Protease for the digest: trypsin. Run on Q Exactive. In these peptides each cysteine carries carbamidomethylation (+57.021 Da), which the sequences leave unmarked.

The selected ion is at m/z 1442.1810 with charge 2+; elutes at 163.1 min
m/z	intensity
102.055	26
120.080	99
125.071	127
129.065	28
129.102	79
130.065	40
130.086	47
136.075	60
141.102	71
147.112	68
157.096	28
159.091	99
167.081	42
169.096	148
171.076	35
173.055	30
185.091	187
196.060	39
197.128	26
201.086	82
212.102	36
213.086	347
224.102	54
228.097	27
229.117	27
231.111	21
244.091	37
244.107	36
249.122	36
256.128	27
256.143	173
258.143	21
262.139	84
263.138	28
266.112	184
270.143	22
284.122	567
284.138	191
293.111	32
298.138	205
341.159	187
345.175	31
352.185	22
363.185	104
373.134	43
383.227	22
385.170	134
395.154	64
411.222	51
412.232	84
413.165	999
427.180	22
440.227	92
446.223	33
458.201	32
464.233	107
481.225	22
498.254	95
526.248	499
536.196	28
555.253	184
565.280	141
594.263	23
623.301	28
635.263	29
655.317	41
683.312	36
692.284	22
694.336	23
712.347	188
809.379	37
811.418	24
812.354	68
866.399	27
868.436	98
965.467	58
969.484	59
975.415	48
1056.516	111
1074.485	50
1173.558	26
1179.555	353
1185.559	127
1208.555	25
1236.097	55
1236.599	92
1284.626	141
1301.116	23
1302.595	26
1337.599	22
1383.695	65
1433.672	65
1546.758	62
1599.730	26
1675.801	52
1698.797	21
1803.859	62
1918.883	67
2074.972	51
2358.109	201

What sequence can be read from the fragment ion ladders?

The precursor at m/z 1442.1810 with charge 2+ has a neutral mass of 2882.347 Da.

y series, C-terminal end first, starting from the mass of water plus a proton (19.018):
y1 147.112: +128.094 = K
y2 262.139: +115.027 = D
y3 363.185: +101.046 = T
y4 464.233: +101.048 = T
y5 565.280: +101.047 = T
y6 712.347: +147.067 = F
y7 811.418: +99.071 = V
y8 868.436: +57.018 = G
y9 969.484: +101.048 = T
y10 1056.516: +87.032 = S
y11 1185.559: +129.043 = E
y12 1284.626: +99.067 = V
y13 1383.695: +99.069 = V
y14 1546.758: +163.063 = Y
y15 1675.801: +129.043 = E
y ion 1803.859: +128.058 = tentatively Q, or A + G, order unknown
y ion 1918.883: +115.024 = D
y ion 2074.972: +156.089 = tentatively R, or G + V, order unknown
y ion 2358.109: +283.137 = tentatively P + W, order unknown
Step from the final y ion to the whole peptide (MH+): 525.25 = a gap (residues unknown)

b ladder, read from the N-terminal end, beginning with a proton (1.007):
b2 213.086: +212.079 = tentatively D + P, order unknown
b3 284.122: +71.036 = A
b4 413.165: +129.043 = E
b5 526.248: +113.083 = L/I
b6 623.301: +97.053 = P
b7 809.379: +186.078 = W
b8 866.399: +57.020 = G
b9 965.467: +99.068 = V
b ion 1208.555: +243.088 = tentatively D + Q, or E + N, or G + W, order unknown
b ion 1337.599: +129.044 = E
b ion 1599.730: +262.131 = tentatively V + Y, order unknown
b ion 1698.797: +99.067 = V

Reading, N- to C-terminus: <gap 212.079>AELPWGVD<gap 128.058>EYVVESTGVFTTTDK (unresolved stretches are given as masses). Leu and Ile weigh the same, so both are written L.

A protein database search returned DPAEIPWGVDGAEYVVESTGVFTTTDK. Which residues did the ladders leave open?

DP accounts for the 212.079 gap (calc. 212.080).
GA accounts for the 128.058 gap (calc. 128.059).
The whole peptide comes to 2882.350 Da, against 2882.347 measured.

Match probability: 99%
Labelled peaks: y1 at 147.112, y2 at 262.139, y3 at 363.185, y4 at 464.233, y5 at 565.280, y6 at 712.347, y7 at 811.418, y8 at 868.436, y9 at 969.484, y10 at 1056.516, y11 at 1185.559, y12 at 1284.626, y13 at 1383.695, y14 at 1546.758, y15 at 1675.801, y17 at 1803.859, y18 at 1918.883, y20 at 2074.972, y22 at 2358.109, y22²⁺ at 1179.555, y23²⁺ at 1236.097, b2 at 213.086, b3 at 284.122, b4 at 413.165, b5 at 526.248, b6 at 623.301, b7 at 809.379, b8 at 866.399, b9 at 965.467, b12 at 1208.555, b13 at 1337.599, b15 at 1599.730, b16 at 1698.797, y1-H2O at 129.102, y1-NH3 at 130.086, y3-H2O at 345.175, y4-H2O at 446.223, y6-H2O at 694.336, b3-H2O at 266.112, b4-H2O at 395.154, a2 at 185.091, a3 at 256.128, a4 at 385.170, a5 at 498.254, p-NH3²⁺ at 1433.672, int. GA at 129.065, int. PA-CO at 141.102, int. GV at 157.096, int. PA at 169.096, int. DG at 173.055, int. AE at 201.086, int. VE at 229.117, int. FT-H2O at 231.111, int. DGA at 244.091, int. WG at 244.107, int. FT at 249.122, int. PW-CO at 256.143, int. TGV at 258.143, int. YV at 263.138, int. PW at 284.138, int. EY at 293.111, int. PAE at 298.138, int. PWG at 341.159, int. DGAE at 373.134, int. PAEI at 411.222, int. PWGV at 440.227, int. WGVD at 458.201, int. PWGVD at 555.253, E immonium at 102.055, F immonium at 120.080, Y immonium at 136.075, W immonium at 159.091, y23²⁺ 13C at 1236.599